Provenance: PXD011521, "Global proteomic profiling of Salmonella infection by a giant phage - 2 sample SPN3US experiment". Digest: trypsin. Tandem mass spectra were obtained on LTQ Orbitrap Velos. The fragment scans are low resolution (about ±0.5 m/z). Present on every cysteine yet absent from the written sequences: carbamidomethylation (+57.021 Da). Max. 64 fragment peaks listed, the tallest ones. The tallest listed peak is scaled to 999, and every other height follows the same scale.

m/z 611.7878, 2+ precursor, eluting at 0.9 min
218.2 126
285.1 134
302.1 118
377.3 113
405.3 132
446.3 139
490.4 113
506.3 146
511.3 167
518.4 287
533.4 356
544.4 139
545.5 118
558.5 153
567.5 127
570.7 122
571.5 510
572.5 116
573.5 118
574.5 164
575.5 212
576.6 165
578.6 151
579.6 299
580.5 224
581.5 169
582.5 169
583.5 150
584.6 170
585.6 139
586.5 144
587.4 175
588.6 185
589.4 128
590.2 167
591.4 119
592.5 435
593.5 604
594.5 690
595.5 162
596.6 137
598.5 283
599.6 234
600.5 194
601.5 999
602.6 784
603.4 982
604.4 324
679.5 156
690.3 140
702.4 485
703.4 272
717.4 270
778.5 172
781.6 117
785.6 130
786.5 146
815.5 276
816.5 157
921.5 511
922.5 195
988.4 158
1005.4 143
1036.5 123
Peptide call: WDGM[Oxidation]LASLDAK, probability 99%
Intensity explained: 17%
Bonds covered: 7 of 10
Fragment matches:
218.2 126 y2
285.1 134 ?
302.1 118 b2
377.3 113 ?
405.3 132 ?
446.3 139 y4
490.4 113 ?
506.3 146 b4
511.3 167 ?
518.4 287 ?
533.4 356 y5
544.4 139 ?
545.5 118 ?
558.5 153 ?
567.5 127 ?
570.7 122 ?
571.5 510 ?
572.5 116 ?
573.5 118 ?
574.5 164 ?
575.5 212 ?
576.6 165 ?
578.6 151 ?
579.6 299 ?
580.5 224 ?
581.5 169 ?
582.5 169 ?
583.5 150 ?
584.6 170 ?
585.6 139 ?
586.5 144 ?
587.4 175 ?
588.6 185 ?
589.4 128 ?
590.2 167 ?
591.4 119 ?
592.5 435 ?
593.5 604 ?
594.5 690 ?
595.5 162 ?
596.6 137 ?
598.5 283 ?
599.6 234 ?
600.5 194 ?
601.5 999 ?
602.6 784 ?
603.4 982 ?
604.4 324 y6
679.5 156 ?
690.3 140 b6
702.4 485 ?
703.4 272 ?
717.4 270 y7
778.5 172 ?
781.6 117 ?
785.6 130 ?
786.5 146 ?
815.5 276 ?
816.5 157 ?
921.5 511 y9
922.5 195 y9 M+1
988.4 158 ?
1005.4 143 b9
1036.5 123 y10